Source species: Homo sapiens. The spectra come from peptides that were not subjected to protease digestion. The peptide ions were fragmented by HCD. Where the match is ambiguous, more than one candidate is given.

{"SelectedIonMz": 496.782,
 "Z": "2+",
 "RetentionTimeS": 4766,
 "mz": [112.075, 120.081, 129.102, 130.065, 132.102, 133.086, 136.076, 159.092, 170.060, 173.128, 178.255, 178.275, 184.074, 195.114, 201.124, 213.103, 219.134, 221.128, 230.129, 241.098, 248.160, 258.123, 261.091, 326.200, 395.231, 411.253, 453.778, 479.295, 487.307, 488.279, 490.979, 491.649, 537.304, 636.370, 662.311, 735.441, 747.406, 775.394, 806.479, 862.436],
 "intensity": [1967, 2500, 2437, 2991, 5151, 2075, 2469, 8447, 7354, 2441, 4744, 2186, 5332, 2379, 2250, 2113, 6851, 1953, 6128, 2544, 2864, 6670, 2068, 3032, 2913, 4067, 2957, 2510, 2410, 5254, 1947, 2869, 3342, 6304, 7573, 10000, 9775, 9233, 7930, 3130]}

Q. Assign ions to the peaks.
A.
248.160,y2 +TK
395.231,y3 +F
537.304,y5 +AA
636.370,y6 +V
735.441,y7 +V
806.479,y8 +A
258.123,b2 +WA
129.102,y1-H2O
230.129,a2
120.081,immonium F
159.092,immonium W

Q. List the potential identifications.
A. {"WAVVAAFTK": 0.99}

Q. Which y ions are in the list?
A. y2, y3, y5, y6, y7 and y8.

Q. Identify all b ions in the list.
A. b2.